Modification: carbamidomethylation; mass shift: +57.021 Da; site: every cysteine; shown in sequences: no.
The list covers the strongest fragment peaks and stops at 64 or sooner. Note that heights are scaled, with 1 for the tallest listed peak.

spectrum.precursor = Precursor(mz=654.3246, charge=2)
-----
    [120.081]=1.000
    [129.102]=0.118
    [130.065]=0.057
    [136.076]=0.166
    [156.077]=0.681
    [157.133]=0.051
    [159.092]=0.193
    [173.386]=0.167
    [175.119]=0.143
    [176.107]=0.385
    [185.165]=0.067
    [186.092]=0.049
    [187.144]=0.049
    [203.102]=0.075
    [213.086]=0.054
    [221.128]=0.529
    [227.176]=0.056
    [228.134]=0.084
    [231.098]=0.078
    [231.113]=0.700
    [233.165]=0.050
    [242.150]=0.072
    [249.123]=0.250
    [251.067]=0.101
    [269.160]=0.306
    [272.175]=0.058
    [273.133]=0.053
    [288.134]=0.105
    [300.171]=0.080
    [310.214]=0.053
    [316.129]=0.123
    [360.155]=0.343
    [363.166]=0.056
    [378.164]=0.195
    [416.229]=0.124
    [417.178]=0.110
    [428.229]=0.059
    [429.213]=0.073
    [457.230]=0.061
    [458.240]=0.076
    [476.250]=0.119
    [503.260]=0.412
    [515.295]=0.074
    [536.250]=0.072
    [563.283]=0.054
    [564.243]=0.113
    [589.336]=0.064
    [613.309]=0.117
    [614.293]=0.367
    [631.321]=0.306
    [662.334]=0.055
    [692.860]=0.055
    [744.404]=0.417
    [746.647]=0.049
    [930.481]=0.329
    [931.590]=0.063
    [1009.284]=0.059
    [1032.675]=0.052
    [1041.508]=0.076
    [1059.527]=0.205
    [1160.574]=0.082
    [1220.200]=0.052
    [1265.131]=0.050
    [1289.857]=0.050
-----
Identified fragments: 156.077 y1 +H; 269.160 y2 +L; 416.229 y3 +F; 503.260 y4 +S; 631.321 y5 +Q; 744.404 y6 +I; 930.481 y7 +W; 1059.527 y8 +E; 1160.574 y9 +T; 249.123 b2 +FT; 378.164 b3 +E; 564.243 b4 +W; 613.309 y5-H2O; 614.293 y5-NH3; 457.230 y7-NH3 2+; 1041.508 y8-H2O; 231.113 b2-H2O; 360.155 b3-H2O; 221.128 a2; 536.250 a4; 203.102 TE-CO internal; 213.086 TE-H2O internal; 231.098 TE internal; 242.150 IQ internal; 272.175 WI-CO internal; 288.134 EW-CO internal; 300.171 WI internal; 316.129 EW internal; 363.166 QSF internal; 417.178 TEW internal; 428.229 WIQ internal; 429.213 EWI internal; 476.250 IQSF internal; 120.081 Imm-F; 159.092 Imm-W
Match: FTEWIQSFLH
Reliability: 0.99
Could also be: none in contention
PTMs: none
Chemical formula: C64H86N14O16
Theoretical neutral mass: 1306.6346 Da
Mass error: +0.0 ppm
Cleavages seen: 9 of 9
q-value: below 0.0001
Precursor neutral mass: 1306.635 Da

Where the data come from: Enzymatic digestion was performed using trypsin. Peptides were fragmented with HCD and the spectra were recorded on Orbitrap Fusion.